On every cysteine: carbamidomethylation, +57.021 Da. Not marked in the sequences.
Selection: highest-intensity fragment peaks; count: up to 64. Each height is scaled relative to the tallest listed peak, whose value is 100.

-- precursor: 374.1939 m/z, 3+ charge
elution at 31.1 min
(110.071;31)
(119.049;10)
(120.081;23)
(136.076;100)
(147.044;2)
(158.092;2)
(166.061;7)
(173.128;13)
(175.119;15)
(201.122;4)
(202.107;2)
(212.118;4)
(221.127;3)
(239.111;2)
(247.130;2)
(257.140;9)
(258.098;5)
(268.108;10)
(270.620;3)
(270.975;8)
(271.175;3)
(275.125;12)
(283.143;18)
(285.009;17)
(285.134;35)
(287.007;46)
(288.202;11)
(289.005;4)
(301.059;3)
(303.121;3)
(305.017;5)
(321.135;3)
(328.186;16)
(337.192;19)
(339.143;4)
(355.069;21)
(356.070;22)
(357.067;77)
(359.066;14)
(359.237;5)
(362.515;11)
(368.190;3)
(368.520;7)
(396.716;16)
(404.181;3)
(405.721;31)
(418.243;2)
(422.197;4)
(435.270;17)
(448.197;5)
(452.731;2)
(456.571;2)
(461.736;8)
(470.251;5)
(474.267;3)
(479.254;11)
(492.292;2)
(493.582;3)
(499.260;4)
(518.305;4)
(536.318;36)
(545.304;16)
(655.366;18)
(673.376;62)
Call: YFHHTFIR, confident, 99%
Formula: C55H73N15O11; Monoisotopic mass: 1119.5614 Da; Error: -1.4 ppm; Explained intensity: 59%; Cleavages seen: 7 of 7; From protein: Uncharacterized protein C8orf74 (C8orf74, Q6P047); Residues: 113-120; Taxon: Homo sapiens
Ions assigned:
(110.071;31) <imm(H)>
(119.049;10) <unknown>
(120.081;23) <imm(F)>
(136.076;100) <imm(Y)>
(147.044;2) <unknown>
(158.092;2) <y1-NH3>
(166.061;7) <unknown>
(173.128;13) <unknown>
(175.119;15) <y1>
(201.122;4) <unknown>
(202.107;2) <unknown>
(212.118;4) <unknown>
(221.127;3) <unknown>
(239.111;2) <int HT>
(247.130;2) <int HH-CO>
(257.140;9) <int FH-CO>
(258.098;5) <unknown>
(268.108;10) <unknown>
(270.620;3) <unknown>
(270.975;8) <unknown>
(271.175;3) <y2-NH3>
(275.125;12) <int HH>
(283.143;18) <a2>
(285.009;17) <unknown>
(285.134;35) <int FH>
(287.007;46) <unknown>
(288.202;11) <y2>
(289.005;4) <unknown>
(301.059;3) <unknown>
(303.121;3) <unknown>
(305.017;5) <unknown>
(321.135;3) <unknown>
(328.186;16) <y5-H2O++>
(337.192;19) <y5++>
(339.143;4) <unknown>
(355.069;21) <unknown>
(356.070;22) <unknown>
(357.067;77) <unknown>
(359.066;14) <unknown>
(359.237;5) <unknown>
(362.515;11) <unknown>
(368.190;3) <parent-H2O+++>
(368.520;7) <parent-NH3+++>
(396.716;16) <y6-H2O++>
(404.181;3) <unknown>
(405.721;31) <y6++>
(418.243;2) <y3-NH3>
(422.197;4) <unknown>
(435.270;17) <y3>
(448.197;5) <b3>
(452.731;2) <unknown>
(456.571;2) <unknown>
(461.736;8) <unknown>
(470.251;5) <y7-H2O++>
(474.267;3) <unknown>
(479.254;11) <y7++>
(492.292;2) <unknown>
(493.582;3) <unknown>
(499.260;4) <unknown>
(518.305;4) <y4-H2O>
(536.318;36) <y4>
(545.304;16) <unknown>
(655.366;18) <y5-H2O>
(673.376;62) <y5>

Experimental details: The material is from Homo sapiens. Fragmentation technique: HCD.